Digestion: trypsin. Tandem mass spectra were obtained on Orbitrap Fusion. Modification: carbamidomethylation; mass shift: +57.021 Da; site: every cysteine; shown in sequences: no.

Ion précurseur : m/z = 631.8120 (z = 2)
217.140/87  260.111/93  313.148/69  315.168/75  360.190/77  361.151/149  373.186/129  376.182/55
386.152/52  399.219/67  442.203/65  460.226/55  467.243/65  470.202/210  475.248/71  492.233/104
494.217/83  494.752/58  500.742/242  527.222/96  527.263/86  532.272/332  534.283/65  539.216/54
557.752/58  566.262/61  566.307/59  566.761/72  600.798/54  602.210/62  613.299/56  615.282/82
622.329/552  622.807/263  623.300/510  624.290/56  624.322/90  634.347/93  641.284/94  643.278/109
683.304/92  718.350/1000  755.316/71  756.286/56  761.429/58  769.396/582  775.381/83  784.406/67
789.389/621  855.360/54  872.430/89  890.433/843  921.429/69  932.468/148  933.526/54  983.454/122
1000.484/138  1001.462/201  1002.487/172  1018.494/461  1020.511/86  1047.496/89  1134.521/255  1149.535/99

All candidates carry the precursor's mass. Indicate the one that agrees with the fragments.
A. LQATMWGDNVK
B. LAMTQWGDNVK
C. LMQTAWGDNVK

Answer: C
Series b and y, matched ions: 4 for A, 4 for B and 8 for C.

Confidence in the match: 0.99
Peak labels: a_2 = 217.14 | int. MQT = 361.15 | b_3 = 373.19 | y_4 = 475.25 | y_9-H2O++ = 500.74 | b_5-H2O = 527.26 | y_5 = 532.27 | y_10-H2O++ = 566.26 | y_10-NH3++ = 566.76 | p-H2O++ = 622.81 | p-NH3++ = 623.30 | y_6 = 718.35 | y_7 = 789.39 | y_8-H2O = 872.43 | y_8 = 890.43 | y_9-H2O = 1000.48 | y_9-NH3 = 1001.46 | y_9 = 1018.49 | y_10 = 1149.54